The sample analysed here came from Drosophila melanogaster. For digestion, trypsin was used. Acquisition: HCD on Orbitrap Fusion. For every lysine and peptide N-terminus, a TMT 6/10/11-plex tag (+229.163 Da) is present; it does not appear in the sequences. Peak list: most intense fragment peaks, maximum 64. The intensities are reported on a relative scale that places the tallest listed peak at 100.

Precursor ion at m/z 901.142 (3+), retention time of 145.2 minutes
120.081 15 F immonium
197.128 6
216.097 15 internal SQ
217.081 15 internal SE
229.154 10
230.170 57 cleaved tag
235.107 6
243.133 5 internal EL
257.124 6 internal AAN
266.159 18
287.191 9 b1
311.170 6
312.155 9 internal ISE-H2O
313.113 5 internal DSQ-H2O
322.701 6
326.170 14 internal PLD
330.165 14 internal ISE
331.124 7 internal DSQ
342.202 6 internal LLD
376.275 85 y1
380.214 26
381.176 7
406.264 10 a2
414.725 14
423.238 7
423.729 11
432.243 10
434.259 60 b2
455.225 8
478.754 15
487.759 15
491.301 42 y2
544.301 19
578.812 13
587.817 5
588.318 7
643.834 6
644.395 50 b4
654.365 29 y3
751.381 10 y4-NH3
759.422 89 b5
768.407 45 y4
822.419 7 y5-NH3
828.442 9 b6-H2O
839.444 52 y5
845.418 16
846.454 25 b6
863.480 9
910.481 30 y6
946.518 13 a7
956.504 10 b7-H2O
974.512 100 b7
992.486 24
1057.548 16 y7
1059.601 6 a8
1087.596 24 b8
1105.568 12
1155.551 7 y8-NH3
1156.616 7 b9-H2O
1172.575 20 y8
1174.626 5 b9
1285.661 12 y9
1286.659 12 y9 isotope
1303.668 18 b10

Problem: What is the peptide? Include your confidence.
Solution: GFPLDSQISELLDFAANYDK (confidence 99%)

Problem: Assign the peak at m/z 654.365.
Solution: At m/z 654.365 the ion is y3, which denotes the last 3 residues (YDK), charge 1+.

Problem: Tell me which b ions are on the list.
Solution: b1, b2, b4, b5, b6, b7, b8, b9 and b10.

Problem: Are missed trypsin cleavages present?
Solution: None present.